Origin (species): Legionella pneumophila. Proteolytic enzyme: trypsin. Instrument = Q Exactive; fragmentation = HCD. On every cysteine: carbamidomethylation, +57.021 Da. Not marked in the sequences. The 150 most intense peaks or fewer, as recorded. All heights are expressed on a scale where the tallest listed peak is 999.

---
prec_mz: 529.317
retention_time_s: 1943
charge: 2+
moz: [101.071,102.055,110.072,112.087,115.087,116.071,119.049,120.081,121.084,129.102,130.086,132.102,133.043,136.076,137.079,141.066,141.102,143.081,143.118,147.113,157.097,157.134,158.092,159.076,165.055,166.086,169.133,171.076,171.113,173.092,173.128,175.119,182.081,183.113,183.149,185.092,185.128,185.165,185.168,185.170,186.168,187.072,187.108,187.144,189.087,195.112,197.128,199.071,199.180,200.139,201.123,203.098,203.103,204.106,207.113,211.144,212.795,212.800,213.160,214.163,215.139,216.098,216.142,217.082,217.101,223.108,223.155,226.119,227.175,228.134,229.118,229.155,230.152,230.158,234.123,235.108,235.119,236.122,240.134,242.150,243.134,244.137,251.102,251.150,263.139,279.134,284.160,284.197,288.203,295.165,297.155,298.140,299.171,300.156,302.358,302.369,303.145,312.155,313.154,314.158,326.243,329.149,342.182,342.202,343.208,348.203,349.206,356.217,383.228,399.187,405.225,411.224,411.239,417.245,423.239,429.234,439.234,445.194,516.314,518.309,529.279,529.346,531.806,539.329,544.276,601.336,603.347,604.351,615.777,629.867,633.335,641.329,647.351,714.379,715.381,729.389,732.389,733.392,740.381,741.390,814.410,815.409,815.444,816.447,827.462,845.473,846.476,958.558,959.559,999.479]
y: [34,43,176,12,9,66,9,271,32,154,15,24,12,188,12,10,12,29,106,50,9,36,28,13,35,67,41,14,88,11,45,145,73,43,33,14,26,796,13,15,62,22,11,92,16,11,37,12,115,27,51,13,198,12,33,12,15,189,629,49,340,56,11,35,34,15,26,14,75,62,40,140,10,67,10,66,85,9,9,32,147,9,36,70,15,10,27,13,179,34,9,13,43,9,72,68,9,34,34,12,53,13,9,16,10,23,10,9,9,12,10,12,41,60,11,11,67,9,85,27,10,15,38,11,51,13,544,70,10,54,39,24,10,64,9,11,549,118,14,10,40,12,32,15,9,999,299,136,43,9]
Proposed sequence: VLLESVELR [0.99]
Modifications: none | Molecular formula: C47H84N12O15 | Calculated mass: 1056.6179 Da | Share of listed intensity explained: 58% | Backbone bonds with an ion: 8 of 8 | Protein's organism: Legionella pneumophila | Neutral mass: 1056.619 Da | Specificity: one end was not made by the enzyme
Fragment assignments:
* 102.055 = Imm-E
* 112.087 = Imm-R-NH3
* 158.092 = y1-NH3
* 175.119 = y1
* 185.165 = a2
* 186.168 = a2 13C
* 187.108 = int SV
* 189.087 = int ES-CO
* 199.071 = int ES-H2O
* 199.180 = int LL-CO
* 201.123 = int VE-CO
* 213.160 = b2
* 214.163 = b2 13C
* 215.139 = int LE-CO
* 216.142 = int LE-CO 13C
* 217.082 = int ES
* 227.175 = int LL
* 229.118 = int VE
* 243.134 = int LE
* 244.137 = int LE 13C
* 288.203 = y2
* 326.243 = b3
* 342.202 = int VEL
* 356.217 = int LLE
* 417.245 = y3
* 423.239 = y7²⁺
* 429.234 = int LESV
* 445.194 = int ESVE
* 516.314 = y4
* 603.347 = y5
* 604.351 = y5 13C
* 714.379 = y6-H2O
* 715.381 = y6-H2O 13C
* 732.389 = y6
* 733.392 = y6 13C
* 827.462 = y7-H2O
* 845.473 = y7
* 846.476 = y7 13C
* 958.558 = y8
* 959.559 = y8 13C